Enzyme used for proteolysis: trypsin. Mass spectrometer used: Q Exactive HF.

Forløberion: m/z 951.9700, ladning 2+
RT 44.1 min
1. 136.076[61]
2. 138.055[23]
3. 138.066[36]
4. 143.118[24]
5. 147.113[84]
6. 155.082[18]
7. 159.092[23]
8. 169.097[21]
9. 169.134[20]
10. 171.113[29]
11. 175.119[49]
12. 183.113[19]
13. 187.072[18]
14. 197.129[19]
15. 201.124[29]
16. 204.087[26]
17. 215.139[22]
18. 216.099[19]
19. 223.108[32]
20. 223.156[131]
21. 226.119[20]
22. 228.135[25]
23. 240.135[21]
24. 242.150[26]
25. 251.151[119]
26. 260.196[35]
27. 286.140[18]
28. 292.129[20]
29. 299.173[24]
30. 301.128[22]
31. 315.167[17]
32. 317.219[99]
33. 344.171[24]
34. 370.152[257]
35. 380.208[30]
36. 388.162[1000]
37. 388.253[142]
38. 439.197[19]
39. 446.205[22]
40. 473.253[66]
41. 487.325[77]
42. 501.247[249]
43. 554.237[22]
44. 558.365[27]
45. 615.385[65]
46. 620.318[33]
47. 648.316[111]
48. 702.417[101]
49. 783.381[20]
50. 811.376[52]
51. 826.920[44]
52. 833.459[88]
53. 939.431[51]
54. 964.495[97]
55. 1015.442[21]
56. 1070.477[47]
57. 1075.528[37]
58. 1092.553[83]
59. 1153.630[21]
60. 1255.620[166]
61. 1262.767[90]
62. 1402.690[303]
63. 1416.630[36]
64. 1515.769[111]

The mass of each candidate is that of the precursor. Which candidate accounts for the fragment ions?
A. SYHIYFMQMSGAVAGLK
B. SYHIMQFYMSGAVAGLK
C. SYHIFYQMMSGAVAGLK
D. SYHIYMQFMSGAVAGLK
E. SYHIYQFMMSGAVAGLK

Best fit: C
The b and y ions that match come to 19 for A, 16 for B, 22 for C, 17 for D and 19 for E.

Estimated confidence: 0.99
Fragment assignments: 147.113 [y_1], 260.196 [y_2], 317.219 [y_3], 388.253 [y_4], 487.325 [y_5], 558.365 [y_6], 615.385 [y_7], 702.417 [y_8], 833.459 [y_9], 964.495 [y_10], 1092.553 [y_11], 1255.620 [y_12], 1402.690 [y_13], 1515.769 [y_14], 826.920 [y_15 2+], 388.162 [b_3], 501.247 [b_4], 648.316 [b_5], 811.376 [b_6], 939.431 [b_7], 1070.477 [b_8], 1416.630 [b_12], 1075.528 [y_11-NH3], 370.152 [b_3-H2O], 223.108 [a_2], 473.253 [a_4], 620.318 [a_5], 783.381 [a_6], 143.118 [internal AV-CO], 171.113 [internal AV], 216.099 [internal SGA], 223.156 [internal HI-CO], 228.135 [internal GAV], 242.150 [internal AVA], 251.151 [internal HI], 292.129 [internal YQ], 299.173 [internal GAVA], 301.128 [internal YH], 315.167 [internal SGAV], 439.197 [internal FYQ], 136.076 [imm(Y)]